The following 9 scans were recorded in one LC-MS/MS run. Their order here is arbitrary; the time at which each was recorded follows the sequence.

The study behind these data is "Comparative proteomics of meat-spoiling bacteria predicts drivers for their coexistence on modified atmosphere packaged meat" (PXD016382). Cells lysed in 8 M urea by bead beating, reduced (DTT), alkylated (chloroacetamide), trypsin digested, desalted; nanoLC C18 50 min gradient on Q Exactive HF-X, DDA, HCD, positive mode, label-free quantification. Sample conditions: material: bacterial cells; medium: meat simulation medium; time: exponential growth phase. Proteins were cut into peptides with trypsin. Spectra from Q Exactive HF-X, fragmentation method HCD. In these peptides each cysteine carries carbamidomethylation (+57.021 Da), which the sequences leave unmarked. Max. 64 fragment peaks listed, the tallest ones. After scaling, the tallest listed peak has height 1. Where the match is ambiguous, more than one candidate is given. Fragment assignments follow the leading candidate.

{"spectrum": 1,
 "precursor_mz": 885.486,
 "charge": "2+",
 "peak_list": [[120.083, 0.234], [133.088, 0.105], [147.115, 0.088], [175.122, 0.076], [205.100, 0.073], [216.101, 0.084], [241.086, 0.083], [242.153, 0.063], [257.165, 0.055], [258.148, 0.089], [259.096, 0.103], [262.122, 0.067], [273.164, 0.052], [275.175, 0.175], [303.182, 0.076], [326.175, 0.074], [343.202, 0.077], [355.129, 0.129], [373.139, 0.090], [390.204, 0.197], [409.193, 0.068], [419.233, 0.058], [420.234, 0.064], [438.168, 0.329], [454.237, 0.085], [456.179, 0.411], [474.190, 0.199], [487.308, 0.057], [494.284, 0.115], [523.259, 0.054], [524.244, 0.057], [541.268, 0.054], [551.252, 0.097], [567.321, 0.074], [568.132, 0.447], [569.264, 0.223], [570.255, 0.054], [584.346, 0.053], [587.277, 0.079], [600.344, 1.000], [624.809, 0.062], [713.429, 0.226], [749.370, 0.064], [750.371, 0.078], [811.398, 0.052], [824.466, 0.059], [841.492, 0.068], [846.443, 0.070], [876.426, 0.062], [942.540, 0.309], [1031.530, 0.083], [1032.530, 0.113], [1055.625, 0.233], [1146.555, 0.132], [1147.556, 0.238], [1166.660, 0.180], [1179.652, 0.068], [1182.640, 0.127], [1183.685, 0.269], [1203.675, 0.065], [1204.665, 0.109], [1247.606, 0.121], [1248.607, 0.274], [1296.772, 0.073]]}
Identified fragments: 147.115 = y1 +K, 275.175 = y2 +Q, 390.204 = y3 +D, 600.344 = y5 +PI, 713.429 = y6 +L, 841.492 = y7 +Q, 942.540 = y8 +T, 1055.625 = y9 +L, 1183.685 = y10 +Q, 1296.772 = y11 +I, 259.096 = b2 +EE, 373.139 = b3 +N, 474.190 = b4 +T, 587.277 = b5 +I, 257.165 = y2-H2O, 258.148 = y2-NH3, 824.466 = y7-NH3, 1166.660 = y10-NH3, 241.086 = b2-H2O, 355.129 = b3-H2O, 456.179 = b4-H2O, 569.264 = b5-H2O, 570.255 = b5-NH3, 811.398 = b7-NH3, 216.101 = internal NT, 242.153 = internal IQ, 326.175 = internal PID, 343.202 = internal TIQ, 454.237 = internal PIDQ
Match: EENTIQLTQLPIDQK
P(correct): 90%
Could also be: none
Eluted at 51.5 min

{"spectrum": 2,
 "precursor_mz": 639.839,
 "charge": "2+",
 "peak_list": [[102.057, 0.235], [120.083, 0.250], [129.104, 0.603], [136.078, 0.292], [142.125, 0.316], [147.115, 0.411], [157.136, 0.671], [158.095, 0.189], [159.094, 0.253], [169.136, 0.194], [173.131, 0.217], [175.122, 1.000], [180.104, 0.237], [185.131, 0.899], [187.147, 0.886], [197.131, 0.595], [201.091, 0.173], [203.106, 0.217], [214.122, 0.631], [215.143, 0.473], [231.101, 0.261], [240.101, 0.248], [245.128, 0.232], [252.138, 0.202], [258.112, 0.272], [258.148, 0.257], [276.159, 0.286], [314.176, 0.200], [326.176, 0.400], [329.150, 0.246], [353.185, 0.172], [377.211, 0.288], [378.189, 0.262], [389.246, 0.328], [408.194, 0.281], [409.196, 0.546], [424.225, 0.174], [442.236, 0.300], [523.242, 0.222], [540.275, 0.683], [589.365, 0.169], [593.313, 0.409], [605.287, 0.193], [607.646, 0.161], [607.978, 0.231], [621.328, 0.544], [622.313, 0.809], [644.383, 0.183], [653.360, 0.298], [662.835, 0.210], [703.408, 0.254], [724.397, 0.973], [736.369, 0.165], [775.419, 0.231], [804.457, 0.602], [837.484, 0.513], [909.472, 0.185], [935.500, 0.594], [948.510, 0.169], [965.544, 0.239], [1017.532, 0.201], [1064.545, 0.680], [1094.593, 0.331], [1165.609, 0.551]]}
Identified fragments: 147.115 = y1 +K, 276.159 = y2 +E, 389.246 = y3 +L, 589.365 = y5 +SI, 703.408 = y6 +N, 804.457 = y7 +T, 935.500 = y8 +M, 1064.545 = y9 +E, 215.143 = b2 +LT, 129.104 = y1-H2O, 258.148 = y2-H2O, 197.131 = b2-H2O, 326.176 = b3-H2O, 187.147 = a2, 102.057 = immonium E
Match: LTEMTNSILEK
P(correct): 90%
Could also be: none
Eluted at 43.7 min

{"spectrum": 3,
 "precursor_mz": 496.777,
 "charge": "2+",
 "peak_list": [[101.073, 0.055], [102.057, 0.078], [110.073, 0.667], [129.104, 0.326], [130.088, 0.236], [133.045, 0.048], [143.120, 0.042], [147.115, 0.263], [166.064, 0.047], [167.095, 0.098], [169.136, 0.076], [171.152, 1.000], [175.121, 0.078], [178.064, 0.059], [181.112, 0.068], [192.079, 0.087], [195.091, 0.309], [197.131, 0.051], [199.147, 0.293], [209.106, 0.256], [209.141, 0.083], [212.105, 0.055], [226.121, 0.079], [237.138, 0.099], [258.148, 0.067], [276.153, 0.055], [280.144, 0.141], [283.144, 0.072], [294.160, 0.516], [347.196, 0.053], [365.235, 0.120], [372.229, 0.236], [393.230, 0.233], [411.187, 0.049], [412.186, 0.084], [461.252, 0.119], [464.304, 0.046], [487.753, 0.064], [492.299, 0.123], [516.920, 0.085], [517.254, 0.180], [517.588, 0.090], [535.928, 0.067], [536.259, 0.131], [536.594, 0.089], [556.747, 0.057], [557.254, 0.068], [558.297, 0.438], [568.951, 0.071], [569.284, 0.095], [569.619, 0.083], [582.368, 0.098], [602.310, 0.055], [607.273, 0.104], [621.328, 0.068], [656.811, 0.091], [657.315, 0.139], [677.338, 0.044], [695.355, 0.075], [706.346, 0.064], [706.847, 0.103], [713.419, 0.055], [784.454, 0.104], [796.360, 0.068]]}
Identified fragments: 147.115 = y1 +K, 372.229 = y3 +PQ, 582.368 = y5 +PL, 784.454 = y7 +AM, 209.106 = b2 +AH, 280.144 = b3 +A, 411.187 = b4 +M, 621.328 = b6 +PL, 129.104 = y1-H2O, 130.088 = y1-NH3, 258.148 = y2-NH3, 181.112 = a2, 101.073 = immonium Q, 110.073 = immonium H
Match: AHAMPLPQK
P(correct): 99%
Could also be: none
Eluted at 28.7 min

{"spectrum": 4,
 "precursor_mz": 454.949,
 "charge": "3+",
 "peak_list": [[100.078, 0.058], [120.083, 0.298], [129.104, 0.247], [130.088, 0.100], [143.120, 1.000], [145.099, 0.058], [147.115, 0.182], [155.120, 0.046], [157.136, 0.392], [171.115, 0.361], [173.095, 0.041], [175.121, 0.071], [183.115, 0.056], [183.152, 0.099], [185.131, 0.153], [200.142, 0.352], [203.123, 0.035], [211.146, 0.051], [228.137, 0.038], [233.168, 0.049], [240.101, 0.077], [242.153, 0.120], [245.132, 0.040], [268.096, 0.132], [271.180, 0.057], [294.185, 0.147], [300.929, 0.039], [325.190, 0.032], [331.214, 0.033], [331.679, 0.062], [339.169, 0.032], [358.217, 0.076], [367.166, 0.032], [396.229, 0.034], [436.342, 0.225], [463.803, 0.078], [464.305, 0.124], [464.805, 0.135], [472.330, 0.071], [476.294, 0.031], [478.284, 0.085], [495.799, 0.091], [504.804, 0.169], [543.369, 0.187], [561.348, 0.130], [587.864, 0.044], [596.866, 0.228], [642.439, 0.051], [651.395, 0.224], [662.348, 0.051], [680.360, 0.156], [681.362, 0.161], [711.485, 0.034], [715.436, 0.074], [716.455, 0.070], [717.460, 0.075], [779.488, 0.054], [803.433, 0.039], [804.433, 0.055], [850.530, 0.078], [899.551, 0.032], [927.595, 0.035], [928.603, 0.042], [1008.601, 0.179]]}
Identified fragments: 147.115 = y1 +K, 294.185 = y2 +F, 651.395 = y5 +PFL, 779.488 = y6 +K, 850.530 = y7 +A, 476.294 = y8²⁺ +T, 1008.601 = y9 +G, 504.804 = y9²⁺, 561.348 = y10²⁺ +L, 596.866 = y11²⁺ +A, 171.115 = b2 +AV, 242.153 = b3 +A, 129.104 = y1-H2O, 130.088 = y1-NH3, 495.799 = y9-H2O²⁺, 587.864 = y11-H2O²⁺, 143.120 = a2, 145.099 = internal TA-CO, 157.136 = internal AL-CO, 173.095 = internal TA, 185.131 = internal AL, 200.142 = internal AK, 245.132 = internal PF, 358.217 = internal PFL, 120.083 = immonium F
Match: AVALGTAKPFLFK
P(correct): 99%
Could also be: none
Eluted at 49.7 min

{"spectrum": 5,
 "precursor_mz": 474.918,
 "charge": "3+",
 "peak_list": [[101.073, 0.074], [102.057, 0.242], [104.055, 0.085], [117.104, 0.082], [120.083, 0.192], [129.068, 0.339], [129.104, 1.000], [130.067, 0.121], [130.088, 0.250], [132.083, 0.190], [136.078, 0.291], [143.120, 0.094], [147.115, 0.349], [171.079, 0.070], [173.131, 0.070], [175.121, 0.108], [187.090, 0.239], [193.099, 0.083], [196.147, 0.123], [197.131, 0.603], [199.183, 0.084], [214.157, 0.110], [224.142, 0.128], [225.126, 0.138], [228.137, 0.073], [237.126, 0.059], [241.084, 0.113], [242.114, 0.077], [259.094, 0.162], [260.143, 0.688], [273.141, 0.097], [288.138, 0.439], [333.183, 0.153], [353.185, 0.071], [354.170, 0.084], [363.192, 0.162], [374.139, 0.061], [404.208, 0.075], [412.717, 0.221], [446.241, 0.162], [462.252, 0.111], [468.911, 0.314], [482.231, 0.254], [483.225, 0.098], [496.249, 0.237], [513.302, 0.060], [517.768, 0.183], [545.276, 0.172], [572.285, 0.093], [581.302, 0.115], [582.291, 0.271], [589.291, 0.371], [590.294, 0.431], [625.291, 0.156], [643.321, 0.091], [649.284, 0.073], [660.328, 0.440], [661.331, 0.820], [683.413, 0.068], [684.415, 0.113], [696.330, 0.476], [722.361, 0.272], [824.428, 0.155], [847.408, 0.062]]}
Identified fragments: 147.115 = y1 +K, 333.183 = y3 +GE, 496.249 = y4 +Y, 625.291 = y5 +E, 696.330 = y6 +A, 824.428 = y7 +K, 412.717 = y7²⁺, 462.252 = y8²⁺ +V, 129.104 = y1-H2O, 130.088 = y1-NH3, 404.208 = y7-NH3²⁺, 517.768 = y9-H2O²⁺, 582.291 = y10-H2O²⁺, 224.142 = b2-H2O, 225.126 = b2-NH3, 353.185 = b3-H2O, 354.170 = b3-NH3, 482.231 = b4-H2O, 581.302 = b5-H2O, 101.073 = a1, 214.157 = a2, 468.911 = precursor-H2O³⁺, 102.057 = immonium E, 136.078 = immonium Y
Match: QLEEVKAEYGEK
P(correct): 99%
Could also be: none
Eluted at 31.2 min

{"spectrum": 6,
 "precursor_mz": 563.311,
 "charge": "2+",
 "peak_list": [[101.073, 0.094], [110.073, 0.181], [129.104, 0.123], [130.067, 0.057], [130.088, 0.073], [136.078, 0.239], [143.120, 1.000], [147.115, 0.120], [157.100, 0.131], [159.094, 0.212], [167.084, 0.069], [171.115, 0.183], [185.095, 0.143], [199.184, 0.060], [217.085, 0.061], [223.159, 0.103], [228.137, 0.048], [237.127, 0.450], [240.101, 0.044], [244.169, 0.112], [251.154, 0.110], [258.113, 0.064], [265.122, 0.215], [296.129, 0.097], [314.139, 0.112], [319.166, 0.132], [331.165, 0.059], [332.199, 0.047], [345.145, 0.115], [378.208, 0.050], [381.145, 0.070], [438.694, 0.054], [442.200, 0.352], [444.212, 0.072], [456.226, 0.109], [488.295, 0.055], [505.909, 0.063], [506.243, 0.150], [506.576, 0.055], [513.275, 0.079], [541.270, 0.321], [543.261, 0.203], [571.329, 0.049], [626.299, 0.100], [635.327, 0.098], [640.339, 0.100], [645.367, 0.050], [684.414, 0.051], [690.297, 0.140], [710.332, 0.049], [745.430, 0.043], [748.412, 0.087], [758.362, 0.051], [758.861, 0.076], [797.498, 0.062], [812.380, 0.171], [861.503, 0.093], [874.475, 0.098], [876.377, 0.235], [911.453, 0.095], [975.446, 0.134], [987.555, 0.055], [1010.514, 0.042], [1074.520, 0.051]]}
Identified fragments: 147.115 = y1 +K, 332.199 = y3 +AN, 635.327 = y6 +M[Oxidation]GV, 748.412 = y7 +I, 861.503 = y8 +L, 265.122 = b2 +TY, 378.208 = b3 +L, 129.104 = y1-H2O, 130.088 = y1-NH3, 571.329 = y6-CH4SO, 684.414 = y7-CH4SO, 797.498 = y8-CH4SO, 237.127 = a2, 136.078 = immonium Y
Match: TYLIM[Oxidation]GVANK
P(correct): 99%
Could also be: none
Likely also present: GLPSEQVVWM[Oxidation]SHGDK [z=3] - 171.115 = b2, 319.166 = y3, 456.226 = y4, 543.261 = y5, 690.297 = y6, 876.377 = y7, 975.446 = y8, 1074.520 = y9
Eluted at 40.5 min

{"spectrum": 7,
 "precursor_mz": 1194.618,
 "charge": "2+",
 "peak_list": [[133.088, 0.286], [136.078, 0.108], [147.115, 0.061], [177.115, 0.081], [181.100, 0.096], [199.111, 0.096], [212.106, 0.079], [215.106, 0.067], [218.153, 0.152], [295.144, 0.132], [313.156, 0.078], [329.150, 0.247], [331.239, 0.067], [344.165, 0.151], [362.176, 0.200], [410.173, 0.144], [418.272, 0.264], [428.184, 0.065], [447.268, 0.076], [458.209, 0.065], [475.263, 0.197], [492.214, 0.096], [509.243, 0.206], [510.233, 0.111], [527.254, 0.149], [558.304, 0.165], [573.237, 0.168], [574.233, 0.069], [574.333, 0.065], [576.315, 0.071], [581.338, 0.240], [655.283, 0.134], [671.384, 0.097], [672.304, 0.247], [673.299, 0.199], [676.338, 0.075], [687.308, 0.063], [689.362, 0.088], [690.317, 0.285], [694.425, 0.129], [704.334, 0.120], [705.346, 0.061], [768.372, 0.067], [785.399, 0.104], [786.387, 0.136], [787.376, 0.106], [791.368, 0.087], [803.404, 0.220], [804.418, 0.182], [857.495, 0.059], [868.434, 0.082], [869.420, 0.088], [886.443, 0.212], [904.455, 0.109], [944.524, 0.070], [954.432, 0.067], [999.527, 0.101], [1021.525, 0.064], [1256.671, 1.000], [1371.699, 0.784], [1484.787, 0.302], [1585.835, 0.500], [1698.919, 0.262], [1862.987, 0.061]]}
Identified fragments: 147.115 = y1 +K, 218.153 = y2 +A, 331.239 = y3 +I, 418.272 = y4 +S, 581.338 = y5 +Y, 694.425 = y6 +L, 857.495 = y7 +Y, 944.524 = y8 +S, 1256.671 = y11 +PTN, 1371.699 = y12 +D, 1484.787 = y13 +I, 1585.835 = y14 +T, 1698.919 = y15 +L, 215.106 = b2 +VD, 329.150 = b3 +N, 527.254 = b5 +PT, 690.317 = b6 +Y, 803.404 = b7 +L, 904.455 = b8 +T, 509.243 = b5-H2O, 672.304 = b6-H2O, 673.299 = b6-NH3, 785.399 = b7-H2O, 886.443 = b8-H2O, 999.527 = b9-H2O, 181.100 = internal PT-H2O, 199.111 = internal PT, 212.106 = internal NP, 295.144 = internal NPT-H2O, 313.156 = internal NPT, 344.165 = internal PTY-H2O, 362.176 = internal PTY, 428.184 = internal DNPT, 475.263 = internal PTYL, 576.315 = internal PTYLT, 676.338 = internal PTNSYL, 136.078 = immonium Y
Match: VDNPTYLTIDPTNSYLYSIAK
P(correct): 99%
Could also be: none
Eluted at 58.6 min

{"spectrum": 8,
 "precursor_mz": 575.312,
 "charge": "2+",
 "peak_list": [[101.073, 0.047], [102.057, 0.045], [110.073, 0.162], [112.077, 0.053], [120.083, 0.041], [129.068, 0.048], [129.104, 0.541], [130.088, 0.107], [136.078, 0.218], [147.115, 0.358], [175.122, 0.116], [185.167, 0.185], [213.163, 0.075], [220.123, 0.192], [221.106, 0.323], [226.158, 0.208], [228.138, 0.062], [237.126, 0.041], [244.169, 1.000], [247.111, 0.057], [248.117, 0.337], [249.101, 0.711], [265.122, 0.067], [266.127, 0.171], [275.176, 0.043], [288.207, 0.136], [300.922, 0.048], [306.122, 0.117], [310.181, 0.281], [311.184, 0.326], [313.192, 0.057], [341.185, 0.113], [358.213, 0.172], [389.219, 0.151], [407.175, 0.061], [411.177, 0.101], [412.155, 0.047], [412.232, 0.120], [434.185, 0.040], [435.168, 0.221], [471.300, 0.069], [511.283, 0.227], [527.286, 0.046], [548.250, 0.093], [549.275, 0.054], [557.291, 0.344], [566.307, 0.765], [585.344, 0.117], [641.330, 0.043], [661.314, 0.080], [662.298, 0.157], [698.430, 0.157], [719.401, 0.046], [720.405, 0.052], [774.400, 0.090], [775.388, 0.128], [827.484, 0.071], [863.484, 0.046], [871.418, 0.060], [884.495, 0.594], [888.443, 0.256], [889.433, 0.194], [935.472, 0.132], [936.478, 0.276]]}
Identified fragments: 147.115 = y1 +K, 244.169 = y2 +P, 358.213 = y3 +N, 471.300 = y4 +L, 585.344 = y5 +N, 698.430 = y6 +L, 884.495 = y8 +GE, 511.283 = y9²⁺ +H, 266.127 = b2 +QH, 129.104 = y1-H2O, 130.088 = y1-NH3, 226.158 = y2-H2O, 341.185 = y3-NH3, 248.117 = b2-H2O, 249.101 = b2-NH3, 306.122 = b3-NH3, 434.185 = b4-H2O, 435.168 = b4-NH3, 548.250 = b5-NH3, 661.314 = b6-H2O, 662.298 = b6-NH3, 774.400 = b7-H2O, 775.388 = b7-NH3, 888.443 = b8-H2O, 889.433 = b8-NH3, 101.073 = a1, 566.307 = precursor-H2O²⁺, 228.138 = internal LN, 102.057 = immonium E, 110.073 = immonium H
Match: QHGELNLNPK
P(correct): 99%
Could also be: none
Eluted at 30.3 min

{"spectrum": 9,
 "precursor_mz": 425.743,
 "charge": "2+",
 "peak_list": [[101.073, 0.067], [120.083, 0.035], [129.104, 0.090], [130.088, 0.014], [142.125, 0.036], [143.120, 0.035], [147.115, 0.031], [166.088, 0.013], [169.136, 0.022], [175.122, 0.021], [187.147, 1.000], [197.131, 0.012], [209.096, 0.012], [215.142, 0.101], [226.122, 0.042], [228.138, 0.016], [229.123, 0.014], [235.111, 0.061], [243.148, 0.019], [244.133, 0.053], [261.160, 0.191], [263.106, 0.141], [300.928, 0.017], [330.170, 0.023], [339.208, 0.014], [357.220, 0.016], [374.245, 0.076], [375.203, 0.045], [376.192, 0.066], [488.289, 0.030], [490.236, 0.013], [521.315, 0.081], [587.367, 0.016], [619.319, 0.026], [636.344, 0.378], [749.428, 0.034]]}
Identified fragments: 147.115 = y1 +K, 261.160 = y2 +N, 374.245 = y3 +L, 521.315 = y4 +F, 636.344 = y5 +D, 749.428 = y6 +I, 215.142 = b2 +TI, 330.170 = b3 +D, 129.104 = y1-H2O, 130.088 = y1-NH3, 243.148 = y2-H2O, 244.133 = y2-NH3, 357.220 = y3-NH3, 619.319 = y5-NH3, 197.131 = b2-H2O, 187.147 = a2, 228.138 = internal LN, 229.123 = internal ID, 235.111 = internal DF-CO, 263.106 = internal DF, 376.192 = internal IDF, 490.236 = internal DFLN, 120.083 = immonium F
Match: TIDFLNK
P(correct): 99%
Could also be: none
Eluted at 44.4 min